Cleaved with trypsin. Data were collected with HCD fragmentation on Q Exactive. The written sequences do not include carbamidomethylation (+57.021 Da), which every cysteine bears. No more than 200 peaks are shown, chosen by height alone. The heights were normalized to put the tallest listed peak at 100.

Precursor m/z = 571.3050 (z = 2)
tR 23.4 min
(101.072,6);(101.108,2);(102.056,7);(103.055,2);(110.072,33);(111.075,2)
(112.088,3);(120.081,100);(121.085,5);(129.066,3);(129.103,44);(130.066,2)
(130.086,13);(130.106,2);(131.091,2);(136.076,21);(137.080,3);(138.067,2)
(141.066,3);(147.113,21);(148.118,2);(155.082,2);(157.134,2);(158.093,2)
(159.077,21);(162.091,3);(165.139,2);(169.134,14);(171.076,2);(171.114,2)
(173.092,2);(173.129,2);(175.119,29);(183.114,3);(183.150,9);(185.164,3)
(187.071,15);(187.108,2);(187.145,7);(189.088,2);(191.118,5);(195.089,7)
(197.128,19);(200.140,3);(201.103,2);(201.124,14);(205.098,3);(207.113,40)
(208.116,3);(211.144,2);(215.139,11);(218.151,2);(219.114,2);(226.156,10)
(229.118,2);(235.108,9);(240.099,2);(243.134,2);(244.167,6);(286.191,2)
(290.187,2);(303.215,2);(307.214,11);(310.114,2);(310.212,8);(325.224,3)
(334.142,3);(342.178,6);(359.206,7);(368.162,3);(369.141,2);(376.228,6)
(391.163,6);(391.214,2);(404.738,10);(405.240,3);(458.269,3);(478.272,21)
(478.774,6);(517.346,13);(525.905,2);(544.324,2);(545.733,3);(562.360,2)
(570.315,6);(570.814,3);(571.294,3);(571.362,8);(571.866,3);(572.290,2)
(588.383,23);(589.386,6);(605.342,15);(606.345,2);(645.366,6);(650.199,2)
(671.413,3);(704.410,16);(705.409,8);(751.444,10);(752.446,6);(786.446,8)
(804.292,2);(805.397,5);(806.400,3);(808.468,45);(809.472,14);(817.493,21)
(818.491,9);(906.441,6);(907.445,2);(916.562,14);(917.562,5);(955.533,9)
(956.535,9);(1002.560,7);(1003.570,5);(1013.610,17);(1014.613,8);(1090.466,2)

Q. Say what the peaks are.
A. 120.08 Imm-F, 808.47 y7, 175.12 y1, 588.38 y5, 136.08 Imm-Y, 478.27 y8++, 159.08 a2, 187.07 b2, 809.47 y7 isotope, 517.35 y4, 751.44 y6, 404.74 y7++, 955.53 y8, 956.54 y8 isotope, 478.77 y8++ isotope, 391.16 b4, 589.39 y5 isotope, 376.23 y6++, 752.45 y6 isotope, 121.09 Imm-F isotope, 334.14 b3, 405.24 y7++ isotope, 368.16 internal FGY, 137.08 Imm-Y isotope, 112.09 Imm-R-NH3, 303.22 y2, 158.09 y1-NH3, 286.19 y2-NH3, 101.11 Imm-K

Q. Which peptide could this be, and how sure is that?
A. {"DAFGYATLKR": 0.99}

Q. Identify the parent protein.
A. Rapamycin-insensitive companion of mTOR (RICTOR, Q6R327), residues 1326 to 1335.

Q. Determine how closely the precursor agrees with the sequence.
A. Using the theoretical m/z of 571.3037, one obtains an error of +2.4 ppm.

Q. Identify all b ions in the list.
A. b2, b3 and b4.

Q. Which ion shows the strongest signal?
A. The ion observed at m/z 120.081 is Imm-F. It represents the immonium ion of phenylalanine.